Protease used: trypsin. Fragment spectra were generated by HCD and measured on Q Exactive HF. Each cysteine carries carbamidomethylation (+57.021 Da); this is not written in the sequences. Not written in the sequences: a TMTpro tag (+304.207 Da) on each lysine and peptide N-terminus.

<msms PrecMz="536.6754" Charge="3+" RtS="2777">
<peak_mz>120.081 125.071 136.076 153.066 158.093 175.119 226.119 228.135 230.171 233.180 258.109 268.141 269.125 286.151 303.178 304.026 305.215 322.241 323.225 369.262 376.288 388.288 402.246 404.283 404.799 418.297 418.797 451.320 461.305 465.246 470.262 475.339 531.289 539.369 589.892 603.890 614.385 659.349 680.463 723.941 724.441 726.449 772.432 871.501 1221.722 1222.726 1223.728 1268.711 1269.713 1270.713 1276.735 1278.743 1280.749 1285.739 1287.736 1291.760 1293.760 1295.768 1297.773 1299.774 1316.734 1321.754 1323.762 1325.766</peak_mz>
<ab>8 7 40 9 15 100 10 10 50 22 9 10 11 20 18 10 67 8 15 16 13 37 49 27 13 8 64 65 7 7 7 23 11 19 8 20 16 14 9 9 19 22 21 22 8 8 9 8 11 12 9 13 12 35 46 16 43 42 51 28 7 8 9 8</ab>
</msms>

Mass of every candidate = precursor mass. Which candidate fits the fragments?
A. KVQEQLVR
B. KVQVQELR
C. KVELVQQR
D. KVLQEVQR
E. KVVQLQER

Selected: D, KVLQEVQR. Looking at matched b and y ions, we get 6 for A, 5 for B, 6 for C, 12 for D and 5 for E.

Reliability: secure, 99%
Annotation: 175.119 (y1), 305.215 (tag ion), 418.797 (b2²⁺), 402.246 (y3), 475.339 (b3²⁺), 871.501 (y7), 772.432 (y6), 286.151 (y2-NH3), 603.890 (b5²⁺), 539.369 (b4²⁺), 303.178 (y2), 369.262 (b1²⁺), 158.093 (y1-NH3), 659.349 (y5), 531.289 (y4), 470.262 (internal VLQE)